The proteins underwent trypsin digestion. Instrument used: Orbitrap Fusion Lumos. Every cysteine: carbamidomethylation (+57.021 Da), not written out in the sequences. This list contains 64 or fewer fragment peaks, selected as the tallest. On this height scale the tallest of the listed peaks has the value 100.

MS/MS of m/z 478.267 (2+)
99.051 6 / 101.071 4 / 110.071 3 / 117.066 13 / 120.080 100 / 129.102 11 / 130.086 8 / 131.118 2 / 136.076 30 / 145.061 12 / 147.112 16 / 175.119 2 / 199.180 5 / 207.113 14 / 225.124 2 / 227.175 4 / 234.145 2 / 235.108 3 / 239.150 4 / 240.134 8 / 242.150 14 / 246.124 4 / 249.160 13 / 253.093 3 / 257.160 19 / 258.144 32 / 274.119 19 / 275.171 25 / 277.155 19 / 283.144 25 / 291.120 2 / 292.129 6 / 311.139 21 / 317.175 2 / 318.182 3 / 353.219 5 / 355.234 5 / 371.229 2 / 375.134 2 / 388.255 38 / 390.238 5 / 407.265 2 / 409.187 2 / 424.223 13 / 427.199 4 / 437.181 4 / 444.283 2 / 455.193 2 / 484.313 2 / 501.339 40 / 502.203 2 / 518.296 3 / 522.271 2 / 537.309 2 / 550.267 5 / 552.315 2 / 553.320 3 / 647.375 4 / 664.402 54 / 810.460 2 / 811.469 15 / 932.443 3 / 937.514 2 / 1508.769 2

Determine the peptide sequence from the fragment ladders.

With m/z 478.267 and charge 2+, the precursor has a neutral mass of 954.519 Da.

For the y series, read from the C-terminus and start from water plus a proton (19.018):
y1 147.112: +128.094 = K
y2 275.171: +128.059 = Q
y3 388.255: +113.084 = L/I
y4 501.339: +113.084 = L/I
y5 664.402: +163.063 = Y
y6 811.469: +147.067 = F
Last y ion to MH+: 144.06 = maybe G + S; order not shown

We read the b series from the N-terminus, starting from a proton (1.007):
b2 145.061: +144.054 = maybe G + S; order not shown
b3 292.129: +147.068 = F
b4 455.193: +163.064 = Y

Putting the steps together: [gap 144.054]FYLLQK. This is not a full sequence. Mass does not tell L from I, so L stands for either.

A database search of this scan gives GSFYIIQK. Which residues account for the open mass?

Gap 144.054 -> GS (144.053)
Total: 954.517 Da calculated, 954.519 Da from the precursor.

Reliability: 0.99
Ions assigned: 101.071 -> imm Q, 117.066 -> a2, 120.080 -> imm F, 129.102 -> y1-H2O, 130.086 -> y1-NH3, 136.076 -> imm Y, 145.061 -> b2, 147.112 -> y1, 199.180 -> internal II-CO, 207.113 -> internal SF-CO, 227.175 -> internal II, 235.108 -> internal SF, 242.150 -> internal IQ, 249.160 -> internal YI-CO, 257.160 -> y2-H2O, 258.144 -> y2-NH3, 274.119 -> b3-H2O, 275.171 -> y2, 277.155 -> internal YI, 283.144 -> internal FY-CO, 292.129 -> b3, 311.139 -> internal FY, 355.234 -> internal IIQ, 371.229 -> y3-NH3, 388.255 -> y3, 390.238 -> internal YII, 424.223 -> internal FYI, 427.199 -> a4, 437.181 -> b4-H2O, 455.193 -> b4, 484.313 -> y4-NH3, 501.339 -> y4, 518.296 -> internal YIIQ, 537.309 -> internal FYII, 550.267 -> b5-H2O, 647.375 -> y5-NH3, 664.402 -> y5, 811.469 -> y6